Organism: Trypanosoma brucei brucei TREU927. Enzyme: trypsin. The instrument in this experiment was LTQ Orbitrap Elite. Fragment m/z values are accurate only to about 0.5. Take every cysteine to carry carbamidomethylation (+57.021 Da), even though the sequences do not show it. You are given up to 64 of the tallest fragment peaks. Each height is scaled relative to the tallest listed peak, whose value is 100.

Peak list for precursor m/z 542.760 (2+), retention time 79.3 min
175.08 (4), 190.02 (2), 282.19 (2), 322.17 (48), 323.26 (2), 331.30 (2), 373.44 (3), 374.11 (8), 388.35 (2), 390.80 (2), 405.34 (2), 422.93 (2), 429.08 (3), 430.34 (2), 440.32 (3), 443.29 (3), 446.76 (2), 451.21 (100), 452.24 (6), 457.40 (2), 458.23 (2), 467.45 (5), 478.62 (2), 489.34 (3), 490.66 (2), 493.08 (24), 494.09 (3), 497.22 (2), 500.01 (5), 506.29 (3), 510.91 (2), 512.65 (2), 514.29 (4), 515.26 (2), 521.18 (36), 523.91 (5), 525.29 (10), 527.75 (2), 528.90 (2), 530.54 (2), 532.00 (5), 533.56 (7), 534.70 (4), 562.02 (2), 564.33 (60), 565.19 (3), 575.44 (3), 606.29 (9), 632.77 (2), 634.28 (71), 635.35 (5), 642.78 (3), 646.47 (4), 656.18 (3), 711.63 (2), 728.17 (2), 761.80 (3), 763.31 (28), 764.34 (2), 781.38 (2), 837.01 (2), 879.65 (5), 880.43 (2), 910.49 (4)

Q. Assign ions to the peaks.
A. {"175.08": "y1 +R", "322.17": "y2 +F", "451.21": "y3 +E", "564.33": "y4 +I", "374.11": "b3 +[Gln->pyro-Glu]-QFD", "521.18": "b4 +F", "634.28": "b5 +I", "763.31": "b6 +E", "910.49": "b7 +F", "606.29": "a5", "452.24": "y3+i", "565.19": "y4+i", "635.35": "b5+i", "764.34": "b6+i"}

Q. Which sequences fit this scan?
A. [Gln->pyro-Glu]-QFDFIEFR
Estimated confidence: 0.99